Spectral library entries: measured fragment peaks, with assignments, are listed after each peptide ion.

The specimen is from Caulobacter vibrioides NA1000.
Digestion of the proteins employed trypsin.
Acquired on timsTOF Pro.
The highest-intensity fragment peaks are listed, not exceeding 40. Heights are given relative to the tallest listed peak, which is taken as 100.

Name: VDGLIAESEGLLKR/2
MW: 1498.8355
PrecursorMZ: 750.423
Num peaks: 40
272.123 20 b3
284.196 2 GLI internal
286.138 10 DGL internal
303.212 3 y2
339.201 9
357.211 16 a4
385.208 22 b4
399.226 8 DGLI internal
411.216 4
416.299 7 y3
442.267 2
456.242 2
470.261 5
470.301 4
486.218 3
498.290 6 b5
502.285 2
524.307 3
541.332 3 a6
551.316 2 b6-H2O
558.326 7 y10²⁺
569.322 3 b6
585.293 4
586.400 15 y5
670.375 2 a7
698.365 2 b7
715.440 9 y6
802.478 21 y7
931.518 25 y8
984.537 3 y9-H2O
1002.559 45 y9
1071.617 3
1097.620 2 y10-H2O
1115.640 16 y10
1116.672 3
1228.721 7 y11
1285.744 23 y12
1400.774 6 y13
1481.839 6
1499.839 100 p
Match probability: 0.99